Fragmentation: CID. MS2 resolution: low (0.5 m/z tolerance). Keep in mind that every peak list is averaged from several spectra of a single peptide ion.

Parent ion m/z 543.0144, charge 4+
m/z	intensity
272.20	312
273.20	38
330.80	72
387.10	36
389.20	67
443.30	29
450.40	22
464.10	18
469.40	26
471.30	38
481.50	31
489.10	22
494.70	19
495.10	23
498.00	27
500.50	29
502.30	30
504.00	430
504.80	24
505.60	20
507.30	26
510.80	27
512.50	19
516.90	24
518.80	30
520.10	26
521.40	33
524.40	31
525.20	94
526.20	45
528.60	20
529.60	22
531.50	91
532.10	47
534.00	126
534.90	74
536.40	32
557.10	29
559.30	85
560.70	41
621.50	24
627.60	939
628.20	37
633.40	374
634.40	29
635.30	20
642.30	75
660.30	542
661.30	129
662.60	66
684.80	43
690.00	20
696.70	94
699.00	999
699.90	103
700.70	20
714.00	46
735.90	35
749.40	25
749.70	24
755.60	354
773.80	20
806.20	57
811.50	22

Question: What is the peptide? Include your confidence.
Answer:
  LSHLFDHFDGNIITGDDPR (0.99)

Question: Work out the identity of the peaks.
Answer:
272.20: y2
502.30: y4
559.30: y5
660.30: y6
699.00: b12^2+
755.60: b13^2+
504.00: b13^3+
633.40: b17^3+ or b11-H2O^2+
661.30: y6 isotope

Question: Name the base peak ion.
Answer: The signal at m/z 699.00 corresponds to b12^2+, namely the first 12 residues (LSHLFDHFDGNI), charge 2+.